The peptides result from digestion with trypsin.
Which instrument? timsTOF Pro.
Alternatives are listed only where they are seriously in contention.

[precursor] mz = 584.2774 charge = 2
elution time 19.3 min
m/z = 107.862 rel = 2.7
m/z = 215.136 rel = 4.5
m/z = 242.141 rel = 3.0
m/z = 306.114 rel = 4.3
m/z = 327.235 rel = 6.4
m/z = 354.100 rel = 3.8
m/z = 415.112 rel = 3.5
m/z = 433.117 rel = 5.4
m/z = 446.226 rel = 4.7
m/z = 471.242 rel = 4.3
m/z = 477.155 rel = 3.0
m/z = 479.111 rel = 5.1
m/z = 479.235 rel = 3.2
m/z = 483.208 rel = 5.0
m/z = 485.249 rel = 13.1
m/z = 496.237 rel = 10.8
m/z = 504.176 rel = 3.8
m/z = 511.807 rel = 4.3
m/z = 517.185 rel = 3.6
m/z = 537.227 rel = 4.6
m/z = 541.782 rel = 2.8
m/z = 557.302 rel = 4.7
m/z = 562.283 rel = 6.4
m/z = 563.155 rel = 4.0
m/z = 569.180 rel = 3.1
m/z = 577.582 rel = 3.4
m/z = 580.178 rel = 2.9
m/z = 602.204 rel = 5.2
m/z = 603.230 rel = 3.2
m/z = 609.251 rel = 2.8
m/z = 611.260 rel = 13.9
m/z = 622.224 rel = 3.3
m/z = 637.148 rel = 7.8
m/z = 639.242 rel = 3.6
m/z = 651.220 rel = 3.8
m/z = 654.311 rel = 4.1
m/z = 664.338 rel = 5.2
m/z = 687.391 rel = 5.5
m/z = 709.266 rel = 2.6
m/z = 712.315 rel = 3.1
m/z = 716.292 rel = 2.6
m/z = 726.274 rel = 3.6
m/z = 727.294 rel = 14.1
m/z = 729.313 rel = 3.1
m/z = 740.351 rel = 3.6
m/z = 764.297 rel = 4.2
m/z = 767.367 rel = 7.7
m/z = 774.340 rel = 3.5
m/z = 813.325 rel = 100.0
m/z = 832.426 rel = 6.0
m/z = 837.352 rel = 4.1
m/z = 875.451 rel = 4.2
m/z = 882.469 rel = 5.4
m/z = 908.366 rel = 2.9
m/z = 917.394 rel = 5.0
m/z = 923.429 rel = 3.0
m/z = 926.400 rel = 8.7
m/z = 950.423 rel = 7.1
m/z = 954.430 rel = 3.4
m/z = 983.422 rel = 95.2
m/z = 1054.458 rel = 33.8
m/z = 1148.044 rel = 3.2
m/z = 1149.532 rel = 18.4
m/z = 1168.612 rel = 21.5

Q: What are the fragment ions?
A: 496.237 [y4]; 611.260 [y5 +D]; 726.274 [y6 +D]; 813.325 [y7 +S]; 926.400 [y8 +L]; 983.422 [y9 +G]; 1054.458 [y10 +A]; 709.266 [y6-NH3]; 483.208 [y9-H2O²⁺]; 654.311 [b7-H2O]; 433.117 [int. SDDD]

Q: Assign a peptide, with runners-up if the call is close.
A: LAGLSDDDYAK [99%]

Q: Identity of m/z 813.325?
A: The m/z 813.325 peak is y7, meaning the last 7 residues (SDDDYAK), charge 1+.